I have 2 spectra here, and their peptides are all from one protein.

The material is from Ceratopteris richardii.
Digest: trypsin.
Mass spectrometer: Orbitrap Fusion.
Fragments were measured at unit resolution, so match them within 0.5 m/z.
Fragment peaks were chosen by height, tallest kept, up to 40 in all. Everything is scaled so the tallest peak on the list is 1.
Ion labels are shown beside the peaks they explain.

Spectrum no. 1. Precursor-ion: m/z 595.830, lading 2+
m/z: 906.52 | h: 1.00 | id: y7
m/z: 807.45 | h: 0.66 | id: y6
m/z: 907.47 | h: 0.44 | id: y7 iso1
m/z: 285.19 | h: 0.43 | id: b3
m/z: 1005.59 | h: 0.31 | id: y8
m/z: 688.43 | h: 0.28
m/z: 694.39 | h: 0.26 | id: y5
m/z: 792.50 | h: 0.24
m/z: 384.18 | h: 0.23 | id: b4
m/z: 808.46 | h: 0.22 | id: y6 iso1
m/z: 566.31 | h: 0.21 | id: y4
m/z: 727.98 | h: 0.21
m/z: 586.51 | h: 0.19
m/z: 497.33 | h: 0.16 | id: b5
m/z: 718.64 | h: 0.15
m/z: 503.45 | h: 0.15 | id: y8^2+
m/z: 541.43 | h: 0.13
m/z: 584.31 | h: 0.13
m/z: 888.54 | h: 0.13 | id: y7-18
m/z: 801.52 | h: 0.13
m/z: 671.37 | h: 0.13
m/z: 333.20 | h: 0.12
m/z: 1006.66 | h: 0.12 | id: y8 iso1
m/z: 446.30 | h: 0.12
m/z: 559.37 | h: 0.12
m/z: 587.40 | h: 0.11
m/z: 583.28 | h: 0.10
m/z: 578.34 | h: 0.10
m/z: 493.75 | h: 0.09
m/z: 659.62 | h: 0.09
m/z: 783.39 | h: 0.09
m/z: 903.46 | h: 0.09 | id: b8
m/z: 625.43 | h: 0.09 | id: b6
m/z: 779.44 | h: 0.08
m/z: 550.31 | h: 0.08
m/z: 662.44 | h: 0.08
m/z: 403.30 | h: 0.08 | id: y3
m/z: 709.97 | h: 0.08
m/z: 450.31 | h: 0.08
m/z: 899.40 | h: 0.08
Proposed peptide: NAVVLQYDLR
Match probability: 99%
Could also be: none found

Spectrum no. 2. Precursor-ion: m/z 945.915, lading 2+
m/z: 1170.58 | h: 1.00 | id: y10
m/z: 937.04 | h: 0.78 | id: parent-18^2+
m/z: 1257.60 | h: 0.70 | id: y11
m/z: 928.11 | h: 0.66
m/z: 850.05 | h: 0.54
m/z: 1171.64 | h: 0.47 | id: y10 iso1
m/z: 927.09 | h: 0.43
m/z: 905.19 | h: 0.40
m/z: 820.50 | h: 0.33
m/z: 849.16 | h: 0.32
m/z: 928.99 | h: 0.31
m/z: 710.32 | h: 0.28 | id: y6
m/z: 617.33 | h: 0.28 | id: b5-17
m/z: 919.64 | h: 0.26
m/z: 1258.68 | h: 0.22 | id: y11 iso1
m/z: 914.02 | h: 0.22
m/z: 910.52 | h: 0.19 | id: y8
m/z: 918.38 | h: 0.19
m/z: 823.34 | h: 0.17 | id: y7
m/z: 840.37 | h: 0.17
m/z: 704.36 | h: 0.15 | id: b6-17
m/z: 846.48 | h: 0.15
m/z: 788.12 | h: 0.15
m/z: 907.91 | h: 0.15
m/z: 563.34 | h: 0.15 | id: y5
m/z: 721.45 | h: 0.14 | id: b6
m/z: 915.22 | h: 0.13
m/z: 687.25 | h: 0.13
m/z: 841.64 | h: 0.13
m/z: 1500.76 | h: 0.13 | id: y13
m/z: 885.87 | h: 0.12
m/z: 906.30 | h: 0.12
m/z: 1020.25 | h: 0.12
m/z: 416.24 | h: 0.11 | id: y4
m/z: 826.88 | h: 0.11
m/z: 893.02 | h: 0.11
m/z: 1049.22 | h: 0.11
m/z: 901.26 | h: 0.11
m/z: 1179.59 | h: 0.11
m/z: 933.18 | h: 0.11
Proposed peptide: QFDNESPYSIM(ox)FGPDK
Match probability: 99%
Could also be: none found

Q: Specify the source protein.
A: Calnexin (KP509_17G045700, A0A8T2SXH7).

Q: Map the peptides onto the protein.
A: NAVVLQYDLR (86-95), QFDNESPYSIMFGPDK (121-136).

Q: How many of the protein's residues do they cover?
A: 26/537 residues (5%).